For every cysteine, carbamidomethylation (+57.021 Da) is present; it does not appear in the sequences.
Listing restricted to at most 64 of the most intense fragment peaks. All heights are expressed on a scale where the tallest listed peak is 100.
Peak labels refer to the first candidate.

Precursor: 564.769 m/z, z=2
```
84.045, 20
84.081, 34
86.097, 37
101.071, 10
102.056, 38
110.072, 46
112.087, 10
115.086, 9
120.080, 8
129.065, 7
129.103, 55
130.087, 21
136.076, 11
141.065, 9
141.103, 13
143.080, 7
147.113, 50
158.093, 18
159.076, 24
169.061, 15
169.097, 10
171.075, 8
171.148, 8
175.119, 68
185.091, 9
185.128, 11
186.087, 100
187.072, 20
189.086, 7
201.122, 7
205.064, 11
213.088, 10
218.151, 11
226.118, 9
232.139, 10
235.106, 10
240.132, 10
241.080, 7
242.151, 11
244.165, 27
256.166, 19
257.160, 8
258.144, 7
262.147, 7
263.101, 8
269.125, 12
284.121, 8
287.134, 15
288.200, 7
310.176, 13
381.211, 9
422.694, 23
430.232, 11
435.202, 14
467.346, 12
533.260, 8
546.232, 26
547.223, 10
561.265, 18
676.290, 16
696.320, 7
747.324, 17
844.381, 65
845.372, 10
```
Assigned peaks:
186.087,b2
175.119,y1
844.381,y8
102.056,imm. E
422.694,y8²⁺
84.045,imm. E-H2O
158.093,a2
561.265,y5
747.324,y7
676.290,y6
169.061,b2-NH3
112.087,imm. R-NH3
232.139,y2
257.160,a3
Suggested sequence: ANVPADAEEGR
ID confidence: 0.99
Alternative assignments: none
Calculated mass: 1127.5207 Da; Backbone bonds with an ion: 7 of 10; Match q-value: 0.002; Taxon: Caenorhabditis elegans; Measured neutral mass: 1127.523 Da

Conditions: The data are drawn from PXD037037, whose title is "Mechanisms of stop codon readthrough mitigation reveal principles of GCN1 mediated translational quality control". The study covers Caenorhabditis elegans and Homo sapiens. Proteins were proteolysed with trypsin. Acquired on Q Exactive HF with HCD.